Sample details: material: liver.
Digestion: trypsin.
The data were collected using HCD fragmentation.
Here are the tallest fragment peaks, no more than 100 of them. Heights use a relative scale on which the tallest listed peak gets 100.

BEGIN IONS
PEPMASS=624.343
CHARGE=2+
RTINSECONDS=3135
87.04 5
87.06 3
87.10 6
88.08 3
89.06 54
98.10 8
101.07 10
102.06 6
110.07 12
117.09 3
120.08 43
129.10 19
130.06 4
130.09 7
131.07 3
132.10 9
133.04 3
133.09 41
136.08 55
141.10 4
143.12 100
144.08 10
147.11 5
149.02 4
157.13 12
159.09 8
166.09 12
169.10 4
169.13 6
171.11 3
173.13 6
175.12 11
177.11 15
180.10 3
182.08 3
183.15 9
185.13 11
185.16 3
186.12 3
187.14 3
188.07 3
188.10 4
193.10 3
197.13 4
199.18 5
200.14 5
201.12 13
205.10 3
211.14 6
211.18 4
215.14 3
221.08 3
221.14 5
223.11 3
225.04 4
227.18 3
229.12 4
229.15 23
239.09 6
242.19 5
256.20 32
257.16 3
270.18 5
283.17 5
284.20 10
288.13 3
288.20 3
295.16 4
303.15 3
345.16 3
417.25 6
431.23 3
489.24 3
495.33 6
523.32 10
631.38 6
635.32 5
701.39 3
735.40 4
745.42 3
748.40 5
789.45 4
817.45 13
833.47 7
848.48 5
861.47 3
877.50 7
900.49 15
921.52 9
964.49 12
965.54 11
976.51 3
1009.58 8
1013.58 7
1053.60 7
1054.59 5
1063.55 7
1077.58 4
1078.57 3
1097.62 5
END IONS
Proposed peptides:
- [+57.0215]-ILM[+15.9949]WTELIR [0.45]
Observed mass: 1246.671 Da
Assigned peaks: y1+ (175.12), y2+ (288.20), y5+ (631.38), y6+ (817.45), y7+ (964.49), y8+ (1077.58), b1+ (171.11), b2+ (284.20), b3+ (431.23), y4-NH3++ (257.16), y7-CH4SO+ (900.49), y8-CH4SO+ (1013.58), a1+ (143.12), a2+ (256.20), E immonium (102.06), W immonium (159.09)